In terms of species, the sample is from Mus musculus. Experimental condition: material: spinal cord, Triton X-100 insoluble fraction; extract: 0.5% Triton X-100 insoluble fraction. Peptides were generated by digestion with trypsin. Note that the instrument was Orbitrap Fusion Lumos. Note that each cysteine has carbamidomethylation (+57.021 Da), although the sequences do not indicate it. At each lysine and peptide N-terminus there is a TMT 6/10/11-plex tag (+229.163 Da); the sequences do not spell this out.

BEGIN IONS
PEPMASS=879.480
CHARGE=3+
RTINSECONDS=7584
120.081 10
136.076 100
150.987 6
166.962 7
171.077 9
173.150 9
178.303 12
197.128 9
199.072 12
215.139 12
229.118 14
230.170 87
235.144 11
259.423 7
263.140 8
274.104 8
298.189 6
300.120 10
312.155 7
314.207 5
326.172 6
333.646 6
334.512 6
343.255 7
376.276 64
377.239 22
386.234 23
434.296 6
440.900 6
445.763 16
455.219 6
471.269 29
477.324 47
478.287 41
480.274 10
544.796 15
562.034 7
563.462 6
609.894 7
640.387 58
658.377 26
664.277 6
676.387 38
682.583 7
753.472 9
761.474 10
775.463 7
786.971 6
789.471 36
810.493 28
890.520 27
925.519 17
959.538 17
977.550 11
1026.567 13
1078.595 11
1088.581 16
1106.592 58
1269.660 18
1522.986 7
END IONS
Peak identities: 376.276 [y1 +K] | 477.324 [y2 +T] | 640.387 [y3 +Y] | 753.472 [y4 +L] | 810.493 [y5 +G] | 925.519 [y6 +D] | 1026.567 [y7 +T] | 377.239 [b1 +F] | 478.287 [b2 +T] | 676.387 [b4 +PT] | 789.471 [b5 +L] | 890.520 [b6 +T] | 977.550 [b7 +S] | 1106.592 [b8 +E] | 1269.660 [b9 +Y] | 658.377 [b4-H2O] | 959.538 [b7-H2O] | 1088.581 [b8-H2O] | 761.474 [a5] | 1078.595 [a8] | 197.128 [int(TL-H2O)] | 215.139 [int(TL)] | 229.118 [int(VE)] | 235.144 [int(YV-CO)] | 263.140 [int(YV)] | 274.104 [int(TDG)] | 120.081 [imm. F] | 136.076 [imm. Y] | 230.170 [cleaved tag]
Putative peptide: FTPTLTSEYVELTDGLYTK (prob. 99%)
Intensity explained: 75%
Cleavages seen: 15 of 18
Neutral mass: 2635.418 Da